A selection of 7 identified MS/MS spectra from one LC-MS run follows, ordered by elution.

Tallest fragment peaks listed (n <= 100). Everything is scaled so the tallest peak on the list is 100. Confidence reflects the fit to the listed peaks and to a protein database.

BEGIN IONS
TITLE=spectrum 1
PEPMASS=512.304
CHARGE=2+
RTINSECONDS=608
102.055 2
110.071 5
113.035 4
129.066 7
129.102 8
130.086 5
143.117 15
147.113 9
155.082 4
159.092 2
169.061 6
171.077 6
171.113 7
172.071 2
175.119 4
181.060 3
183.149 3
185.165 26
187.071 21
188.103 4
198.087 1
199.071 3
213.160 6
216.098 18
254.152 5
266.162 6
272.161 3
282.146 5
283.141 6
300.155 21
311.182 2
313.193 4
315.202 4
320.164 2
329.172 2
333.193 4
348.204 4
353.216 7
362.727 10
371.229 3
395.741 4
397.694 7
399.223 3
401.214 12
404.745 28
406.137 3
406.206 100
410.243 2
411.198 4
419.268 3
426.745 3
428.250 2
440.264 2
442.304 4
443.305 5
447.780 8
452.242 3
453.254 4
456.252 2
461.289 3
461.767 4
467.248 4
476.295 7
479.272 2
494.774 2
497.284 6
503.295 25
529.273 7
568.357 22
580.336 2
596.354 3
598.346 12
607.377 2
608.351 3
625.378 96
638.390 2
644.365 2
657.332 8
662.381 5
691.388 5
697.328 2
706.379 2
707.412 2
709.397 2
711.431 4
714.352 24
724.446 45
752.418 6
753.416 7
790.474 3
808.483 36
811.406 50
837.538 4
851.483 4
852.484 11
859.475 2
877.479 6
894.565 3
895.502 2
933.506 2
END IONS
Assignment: EGLVGPRPAK (prob. 99%)
PTMs: none
Identified fragments: y6 (625.378), y7 (724.446), precursor-H2O^2+ (503.295), y5 (568.357), b3 (300.155), b2 (187.071), y7^2+ (362.727), y1 (147.113), y1-H2O (129.102), y9^2+ (447.780), b2-H2O (169.061), int VGP (254.152), y1-NH3 (130.086), b3-H2O (282.146), b7-H2O (691.388), y8 (837.538), y6^2+ (313.193), y3 (315.202), y6-NH3 (608.351), a4 (371.229), y8^2+ (419.268), b4 (399.223), a3 (272.161), b9-H2O (859.475), b7 (709.397), a1 (102.055), int GPR (311.182)
Further peaks fit a co-eluting peptide: LVPGQQPER/2 at m/z 512.29, with y1 (175.119), b2 (213.160), y3 (401.214), y4 (529.273), y5 (657.332), y6 (714.352), y7 (811.406)

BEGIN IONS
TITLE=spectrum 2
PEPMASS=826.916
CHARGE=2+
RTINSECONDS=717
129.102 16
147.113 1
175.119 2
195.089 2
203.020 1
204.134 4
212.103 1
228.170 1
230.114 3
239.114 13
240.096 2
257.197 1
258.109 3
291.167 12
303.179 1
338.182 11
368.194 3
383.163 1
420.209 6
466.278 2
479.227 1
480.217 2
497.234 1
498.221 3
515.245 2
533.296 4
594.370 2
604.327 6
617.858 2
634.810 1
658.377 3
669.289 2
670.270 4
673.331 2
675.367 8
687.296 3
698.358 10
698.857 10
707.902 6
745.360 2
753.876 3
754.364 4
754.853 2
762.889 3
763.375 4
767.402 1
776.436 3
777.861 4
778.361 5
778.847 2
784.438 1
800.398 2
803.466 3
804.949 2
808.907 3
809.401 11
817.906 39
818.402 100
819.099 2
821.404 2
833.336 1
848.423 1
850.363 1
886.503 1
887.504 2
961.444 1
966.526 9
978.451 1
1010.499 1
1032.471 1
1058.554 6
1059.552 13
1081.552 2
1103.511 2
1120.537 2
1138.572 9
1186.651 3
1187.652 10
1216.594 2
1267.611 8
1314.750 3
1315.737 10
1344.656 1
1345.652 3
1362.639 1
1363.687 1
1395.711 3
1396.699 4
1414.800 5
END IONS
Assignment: QEKEGDYKAALESGK (prob. 90%)
PTMs: none
Identified fragments: precursor-NH3^2+ (818.402), precursor-H2O^2+ (817.906), y1-H2O (129.102), y3 (291.167), y7^2+ (338.182), y13^2+ iso1 (698.857), y13^2+ (698.358), y9 (966.526), y11 (1138.572), y12 (1267.611), y7 (675.367), y4 (420.209), y6 (604.327), y5 (533.296), b6-NH3 (670.270), y2 (204.134), y14-NH3^2+ (754.364), b4-NH3 (498.221), y13 (1395.711), a2 (230.114), y8 (803.466), y14^2+ (762.889), b3-H2O (368.194), b6 (687.296), y14-H2O^2+ (753.876), b2 (258.109), b11-NH3 (1216.594), b6-H2O (669.289), b10 (1120.537), b2-H2O (240.096), y10 (1081.552), b4 (515.245), b10-NH3 (1103.511), b12-H2O (1344.656), b7 (850.363), b4-H2O (497.234), b12 (1362.639), b9-NH3 (1032.471), b7-NH3 (833.336), y1 (147.113), b8 (978.451)
Further peaks fit a co-eluting peptide: THVKKGDEVEIIAGR/2 at m/z 826.46, with y1 (175.119), b2 (239.114), y3 (303.179), b4 (466.278), b5 (594.370), y8 (886.503), y10 (1058.554)

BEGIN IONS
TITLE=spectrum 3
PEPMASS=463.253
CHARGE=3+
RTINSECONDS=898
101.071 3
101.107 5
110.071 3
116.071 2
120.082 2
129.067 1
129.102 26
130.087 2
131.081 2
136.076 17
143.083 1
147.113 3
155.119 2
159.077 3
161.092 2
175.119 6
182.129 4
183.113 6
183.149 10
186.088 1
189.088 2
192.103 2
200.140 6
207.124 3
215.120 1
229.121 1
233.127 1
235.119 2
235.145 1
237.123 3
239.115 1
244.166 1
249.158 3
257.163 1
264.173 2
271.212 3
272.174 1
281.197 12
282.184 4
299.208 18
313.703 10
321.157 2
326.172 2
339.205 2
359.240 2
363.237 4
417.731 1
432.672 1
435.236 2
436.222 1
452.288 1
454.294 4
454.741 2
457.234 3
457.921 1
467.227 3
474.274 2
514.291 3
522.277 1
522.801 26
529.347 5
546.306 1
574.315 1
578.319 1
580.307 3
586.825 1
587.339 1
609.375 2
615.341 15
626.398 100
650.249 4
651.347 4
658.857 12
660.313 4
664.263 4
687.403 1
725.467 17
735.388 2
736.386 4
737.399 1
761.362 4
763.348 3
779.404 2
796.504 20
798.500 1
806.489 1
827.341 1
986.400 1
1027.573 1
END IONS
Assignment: ASGQPLYRGPSVR (prob. 99%)
PTMs: none
Identified fragments: y9^2+ (522.801), immonium Y (136.076), y11^2+ (615.341), y12^2+ (658.857), y1 (175.119), b2 (159.077), b9-NH3^2+ (457.234), y9-NH3^2+ (514.291), immonium Q (101.071), a2 (131.081), int QPL (339.205), y8^2+ (474.274), y9-NH3 (1027.573), y10-NH3^2+ (578.319), y7^2+ (417.731), y10^2+ (586.825), y2-NH3 (257.163)
Further peaks fit a co-eluting peptide: KAVPGIAIR/2 at m/z 462.80, with b2 (200.140), b3 (299.208), y3 (359.240), y5 (529.347), y6 (626.398), y7 (725.467), y8 (796.504)

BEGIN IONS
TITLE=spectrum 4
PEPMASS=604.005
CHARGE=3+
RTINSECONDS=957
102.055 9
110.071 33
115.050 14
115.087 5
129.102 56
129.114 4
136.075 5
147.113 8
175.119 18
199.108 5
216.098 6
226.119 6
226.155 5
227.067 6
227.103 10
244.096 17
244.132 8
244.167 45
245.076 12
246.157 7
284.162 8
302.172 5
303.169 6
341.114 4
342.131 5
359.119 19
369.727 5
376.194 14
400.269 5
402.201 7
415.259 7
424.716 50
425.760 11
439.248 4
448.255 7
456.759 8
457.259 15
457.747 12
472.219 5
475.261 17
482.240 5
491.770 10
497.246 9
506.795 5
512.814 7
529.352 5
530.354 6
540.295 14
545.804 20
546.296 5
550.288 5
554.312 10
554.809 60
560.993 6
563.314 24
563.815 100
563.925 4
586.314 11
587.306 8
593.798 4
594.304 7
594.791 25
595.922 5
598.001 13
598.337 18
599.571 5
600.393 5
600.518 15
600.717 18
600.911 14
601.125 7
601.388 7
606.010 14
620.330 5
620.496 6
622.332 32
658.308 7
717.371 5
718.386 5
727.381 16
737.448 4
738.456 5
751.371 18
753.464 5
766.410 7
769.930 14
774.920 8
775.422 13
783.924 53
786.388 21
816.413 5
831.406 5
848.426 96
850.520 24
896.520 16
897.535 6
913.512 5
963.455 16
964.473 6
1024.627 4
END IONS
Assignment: ERGEWKKGQSPLGLPK (prob. 99%)
PTMs: none
Identified fragments: y1-H2O (129.102), b14^2+ (783.924), y2 (244.167), b6 (786.388), precursor-NH3^3+ (598.337), y9 (896.520), b13^2+ (727.381), precursor-H2O^3+ (598.001), b14-NH3^2+ (775.422), b7^2+ (457.747), a1 (102.055), y1 (147.113), b14-H2O^2+ (774.920), y10^2+ (512.814), y15^3+ (560.993), y2-H2O (226.155), b4 (472.219), b9^2+ (550.288), b13-H2O^2+ (718.386), immonium R (129.114), y10 (1024.627), b10^2+ (593.798)

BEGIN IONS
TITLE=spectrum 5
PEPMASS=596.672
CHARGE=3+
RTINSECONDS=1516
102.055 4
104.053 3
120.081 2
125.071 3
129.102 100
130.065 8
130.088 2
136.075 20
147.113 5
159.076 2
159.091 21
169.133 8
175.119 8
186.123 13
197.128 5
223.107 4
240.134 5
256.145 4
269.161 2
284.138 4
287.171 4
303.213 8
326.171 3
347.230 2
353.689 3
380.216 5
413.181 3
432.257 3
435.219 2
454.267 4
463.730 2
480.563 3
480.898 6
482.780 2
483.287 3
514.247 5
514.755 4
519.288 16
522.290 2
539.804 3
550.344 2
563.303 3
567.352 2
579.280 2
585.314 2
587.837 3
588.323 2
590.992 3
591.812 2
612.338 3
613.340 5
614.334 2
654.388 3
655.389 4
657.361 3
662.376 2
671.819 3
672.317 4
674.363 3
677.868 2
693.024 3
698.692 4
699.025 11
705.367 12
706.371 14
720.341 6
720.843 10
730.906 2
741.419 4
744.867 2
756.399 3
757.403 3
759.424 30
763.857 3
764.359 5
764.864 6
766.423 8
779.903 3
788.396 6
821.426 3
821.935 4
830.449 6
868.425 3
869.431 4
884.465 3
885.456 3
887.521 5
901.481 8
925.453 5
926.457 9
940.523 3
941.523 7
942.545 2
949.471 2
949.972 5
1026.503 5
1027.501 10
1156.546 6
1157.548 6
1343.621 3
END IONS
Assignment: KQAIESMLKPVSESLK (prob. 99%)
PTMs: none
Identified fragments: y1-H2O (129.102), y7 (759.424), b8 (901.481), y14^2+ (766.423), b7 (788.396), y15^2+ (830.449), y1 (147.113), y7^2+ (380.216), b2-NH3 (240.134), y8 (887.521), y15-NH3^2+ (821.935), immonium E (102.055), y7-H2O (741.419), y5 (563.303), b14-NH3^2+ (756.399), precursor-NH3^3+ (590.992), immonium M (104.053), b6 (657.361), y12^2+ (674.363), b2-H2O^2+ (120.081), y1-NH3 (130.088), y6 (662.376), y13^2+ (730.906), y3 (347.230)
Further peaks fit a co-eluting peptide: TGKPVEKLSPWETGYWSEKR/4 at m/z 595.31, with b2 (159.076), y1 (175.119), b3 (287.171), y2 (303.213), y3 (432.257), y4 (519.288), b6 (612.338), y5 (705.367), y7 (925.453), y8 (1026.503)

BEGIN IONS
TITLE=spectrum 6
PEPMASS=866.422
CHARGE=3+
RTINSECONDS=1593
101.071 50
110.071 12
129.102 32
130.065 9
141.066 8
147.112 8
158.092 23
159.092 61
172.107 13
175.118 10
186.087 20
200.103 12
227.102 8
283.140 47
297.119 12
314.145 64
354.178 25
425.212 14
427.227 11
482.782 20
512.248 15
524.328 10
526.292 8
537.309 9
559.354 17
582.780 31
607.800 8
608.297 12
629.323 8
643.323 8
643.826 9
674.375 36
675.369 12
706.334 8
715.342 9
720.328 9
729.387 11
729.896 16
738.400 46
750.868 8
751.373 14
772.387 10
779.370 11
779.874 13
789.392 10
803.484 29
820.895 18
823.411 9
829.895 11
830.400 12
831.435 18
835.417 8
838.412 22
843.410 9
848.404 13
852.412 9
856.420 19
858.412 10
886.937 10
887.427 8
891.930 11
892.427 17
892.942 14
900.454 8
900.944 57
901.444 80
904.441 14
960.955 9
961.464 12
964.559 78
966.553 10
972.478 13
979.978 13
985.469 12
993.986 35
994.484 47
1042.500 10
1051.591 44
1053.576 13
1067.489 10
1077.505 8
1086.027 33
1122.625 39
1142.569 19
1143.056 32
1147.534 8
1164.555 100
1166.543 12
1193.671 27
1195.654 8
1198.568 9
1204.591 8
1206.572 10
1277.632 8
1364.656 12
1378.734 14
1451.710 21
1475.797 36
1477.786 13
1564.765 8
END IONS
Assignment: NAQISYNNQLSSLPYDDDGVQKK (prob. 99%)
PTMs: none
Identified fragments: y10 (1164.555), b3 (314.145), immonium Q (101.071), y6 (674.375), y19^2+ (1086.027), y1-H2O (129.102), y10^2+ (582.780), a2 (158.092), y15-NH3^2+ (838.412), y13 (1451.710), b2 (186.087), y20^2+ (1142.569), y5 (559.354), y8 (904.441), b3-NH3 (297.119), y12 (1364.656), y17^2+ iso1 (961.464), b4 (427.227), y7-NH3 (772.387), y18^2+ (1042.500), y9 (1067.489), y21^2+ (1206.572), y17^2+ (960.955), y10-NH3 (1147.534), y1 (147.112), y14 (1564.765), y8-NH3 (887.427), y19-NH3^2+ (1077.505), y11 (1277.632)

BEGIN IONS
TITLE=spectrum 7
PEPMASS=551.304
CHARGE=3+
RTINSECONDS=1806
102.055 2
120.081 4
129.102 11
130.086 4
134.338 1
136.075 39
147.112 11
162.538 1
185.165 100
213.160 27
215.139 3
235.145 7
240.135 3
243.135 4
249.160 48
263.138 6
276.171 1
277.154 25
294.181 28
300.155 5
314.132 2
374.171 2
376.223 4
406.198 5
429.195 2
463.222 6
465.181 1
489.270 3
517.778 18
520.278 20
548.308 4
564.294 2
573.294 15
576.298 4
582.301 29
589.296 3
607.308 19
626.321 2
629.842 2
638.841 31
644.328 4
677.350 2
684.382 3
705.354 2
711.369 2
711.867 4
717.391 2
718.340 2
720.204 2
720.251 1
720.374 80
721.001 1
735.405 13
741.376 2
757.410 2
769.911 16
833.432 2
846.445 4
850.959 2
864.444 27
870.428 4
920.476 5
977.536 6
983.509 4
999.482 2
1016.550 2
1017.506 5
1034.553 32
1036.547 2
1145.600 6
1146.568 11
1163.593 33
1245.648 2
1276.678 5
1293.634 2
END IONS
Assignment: LVYLEGIEKSPEFK (prob. 99%)
PTMs: none
Identified fragments: a2 (185.165), y12^2+ (720.374), immonium Y (136.075), y10 (1163.593), y9 (1034.553), y11^2+ (638.841), y10^2+ (582.301), y2 (294.181), b2 (213.160), y7 (864.444), y2-NH3 (277.154), y4 (520.278), y5 (607.308), y9^2+ (517.778), y13^2+ (769.911), y10-H2O^2+ (573.294), y6 (735.405), y10-NH3 (1146.568), y1-H2O (129.102), y1 (147.112), int VY-CO (235.145), int VY (263.138), int YLEG (463.222), y8 (977.536), y3-NH3 (406.198), int LEG (300.155), y11 (1276.678), int LE (243.135), immonium F (120.081), y12-NH3^2+ (711.867), b3 (376.223), y1-NH3 (130.086), int LE-CO (215.139), y8^2+ (489.270), y5-H2O (589.296), y12-H2O^2+ (711.369), y9-H2O (1016.550), immonium E (102.055), int PEF (374.171), y11-H2O^2+ (629.842), int EGIE (429.195), int SPE (314.132), y6-H2O (717.391), y2-H2O (276.171)

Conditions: Biological source: Akkermansia muciniphila ATCC BAA-835. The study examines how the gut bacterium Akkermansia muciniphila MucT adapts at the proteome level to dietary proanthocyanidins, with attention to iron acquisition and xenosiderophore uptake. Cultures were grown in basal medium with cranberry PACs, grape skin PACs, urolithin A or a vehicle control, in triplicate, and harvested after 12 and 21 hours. Experimental condition: strain: MucT (ATCC BAA-835); material: cells; medium: basal medium; treatment: vehicle control; time: 12 h. Digestion was done with trypsin. Peptides were fragmented with HCD and the spectra were recorded on Orbitrap Exploris 480.